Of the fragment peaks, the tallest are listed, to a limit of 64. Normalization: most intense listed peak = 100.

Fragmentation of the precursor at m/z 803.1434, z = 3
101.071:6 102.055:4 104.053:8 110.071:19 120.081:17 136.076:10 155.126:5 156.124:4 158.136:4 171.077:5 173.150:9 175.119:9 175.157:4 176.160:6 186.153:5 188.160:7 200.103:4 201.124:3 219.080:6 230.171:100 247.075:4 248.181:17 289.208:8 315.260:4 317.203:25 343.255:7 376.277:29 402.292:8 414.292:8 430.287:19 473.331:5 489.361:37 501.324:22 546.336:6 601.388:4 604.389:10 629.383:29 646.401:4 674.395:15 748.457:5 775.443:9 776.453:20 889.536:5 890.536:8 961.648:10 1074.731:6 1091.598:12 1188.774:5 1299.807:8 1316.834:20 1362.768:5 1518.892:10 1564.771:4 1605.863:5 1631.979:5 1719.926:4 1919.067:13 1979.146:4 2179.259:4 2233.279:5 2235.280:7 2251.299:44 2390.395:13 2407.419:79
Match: (+229.16)-SLAQFISDQNIK(+229.16)DLK(+229.16), 0.99
Precursor mass error: -0.3 ppm; Cleavages seen: 13 of 14; Source protein: 6-phosphofructo-2-kinase/fructose-2,6-bisphosphatase 4 (PFKFB4, Q16877); Location: 284-298; Residues whose order the peaks leave open: S7-D8
Peak assignments: [(376.277, "y1 +K(+229.16)"), (489.361, "y2 +L"), (604.389, "y3 +D"), (961.648, "y4 +K(+229.16)"), (1074.731, "y5 +I"), (1188.774, "y6 +N"), (1316.834, "y7 +Q"), (1518.892, "y9 +SD"), (1631.979, "y10 +I"), (317.203, "b1 +(+229.16)-S"), (430.287, "b2 +L"), (501.324, "b3 +A"), (629.383, "b4 +Q"), (776.453, "b5 +F"), (889.536, "b6 +I"), (1091.598, "b8 +SD"), (1919.067, "b13"), (1299.807, "y7-NH3"), (289.208, "a1"), (402.292, "a2"), (473.331, "a3"), (601.388, "a4"), (748.457, "a5"), (2407.419, "prec"), (200.103, "internal AQ"), (201.124, "internal IS"), (101.071, "imm Q"), (120.081, "imm F"), (230.171, "whole tag")]

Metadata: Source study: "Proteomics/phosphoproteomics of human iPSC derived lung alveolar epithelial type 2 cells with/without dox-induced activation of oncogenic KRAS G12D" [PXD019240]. Sampled organism(s): Homo sapiens. Sample details: strain: iPSC line with NKX2-1 GFP and SFTPC tdTomato reporters; material: iPSC-derived alveolar epithelial type 2 cells; genotype: doxycycline-inducible KRAS G12D in AAVS1; extract: whole proteome; tmt mix: doxycycline vs vehicle. Digestion: trypsin. Mass spectrometer used: Q Exactive HF-X. Where isotope peaks gave a fragment's charge, it was converted to its singly charged m/z.